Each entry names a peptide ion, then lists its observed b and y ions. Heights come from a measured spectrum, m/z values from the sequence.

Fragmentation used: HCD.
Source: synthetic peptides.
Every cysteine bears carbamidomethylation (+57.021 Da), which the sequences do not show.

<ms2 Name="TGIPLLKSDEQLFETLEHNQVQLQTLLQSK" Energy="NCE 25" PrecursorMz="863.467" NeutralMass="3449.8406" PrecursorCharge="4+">
<moz>147.113 159.076 234.145 272.160 362.203 369.213 409.243 465.785 475.287 482.297 588.372 591.822 595.381 648.364 689.419 721.898 765.394 768.928 786.419 798.416 817.478 833.450 836.943 889.992 930.562 940.515 952.829 955.166 990.524 1005.037 1026.536 1054.578 1058.620 1060.570 1078.571 1083.557 1135.113 1147.587 1157.689 1182.636 1197.121 1199.142 1261.150 1295.721 1317.692 1364.693 1399.790 1428.740</moz>
<y>40 113 130 320 131 17 25 24 218 48 130 64 76 83 352 27 88 41 37 47 279 64 24 42 354 208 31 50 41 266 19 139 243 999 396 36 119 220 37 175 252 25 165 59 54 45 37 20</y>
<ion>"y1" "b2" "y2" "b3" "y3" "b4" "y7^2+" "y8^2+" "y4" "b5" "y5" "b11^2+" "b6" "b12^2+" "y6" "b13^2+" "b20^3+" "y13^2+" "b14^2+" "b21^3+" "y7" "y14^2+" "b15^2+" "y15^2+" "y8" "y16^2+" "y24^3+" "b25^3+" "y25^3+" "y17^2+" "b18^2+" "b10" "y9" "y27^3+" "y18^2+" "b19^2+" "y19^2+" "b20^2+" "y10" "b11" "b21^2+" "y20^2+" "b22^2+" "b12" "b23^2+" "y23^2+" "y12" "y24^2+"</ion>
</ms2>

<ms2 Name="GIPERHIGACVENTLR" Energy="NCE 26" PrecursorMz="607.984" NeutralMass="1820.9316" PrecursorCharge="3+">
<moz>171.113 175.119 345.688 402.230 446.221 466.259 503.294 546.274 566.793 595.809 632.336 660.330 690.368 713.373 731.405 777.894 826.420 891.435 962.472 1019.494</moz>
<y>69 29 40 9 12 15 14 42 36 13 78 28 57 49 47 31 999 46 17 77</y>
<ion>"b2" "y1" "b6^2+" "b7^2+" "y7^2+" "b9^2+" "y4" "b10^2+" "y10^2+" "b11^2+" "y5" "b12^2+" "b6" "y12^2+" "y6" "y13^2+" "y14^2+" "y7" "y8" "y9"</ion>
</ms2>

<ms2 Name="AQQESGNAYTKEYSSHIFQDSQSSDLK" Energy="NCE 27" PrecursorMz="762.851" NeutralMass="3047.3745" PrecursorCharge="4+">
<moz>147.113 200.103 260.197 328.162 457.204 549.288 702.841 746.357 764.378 778.701 835.722 864.733 871.405 879.405 907.747 935.926 950.434 999.974 1007.464 1050.498 1132.029 1154.532 1167.548 1267.616 1296.596</moz>
<y>277 579 298 125 36 69 66 35 153 40 164 222 82 177 152 72 220 59 999 77 71 469 83 72 44</y>
<ion>"y1" "b2" "y2" "b3" "b4" "y5" "y12^2+" "y13^2+" "y7" "y20^3+" "y22^3+" "y23^3+" "y15^2+" "y8" "y24^3+" "y16^2+" "y25^3+" "y17^2+" "y9" "y18^2+" "y19^2+" "y10" "y20^2+" "y11" "y23^2+"</ion>
</ms2>

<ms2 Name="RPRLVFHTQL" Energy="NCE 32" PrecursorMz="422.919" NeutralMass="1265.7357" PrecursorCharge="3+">
<moz>132.102 205.635 254.161 260.160 311.711 385.245 410.262 453.775 504.299 568.328 622.415 769.483</moz>
<y>238 83 34 32 81 586 98 999 142 107 39 204</y>
<ion>"y1" "b3^2+" "b2" "y2" "b5^2+" "b6^2+" "b3" "b7^2+" "b8^2+" "b9^2+" "b5" "b6"</ion>
</ms2>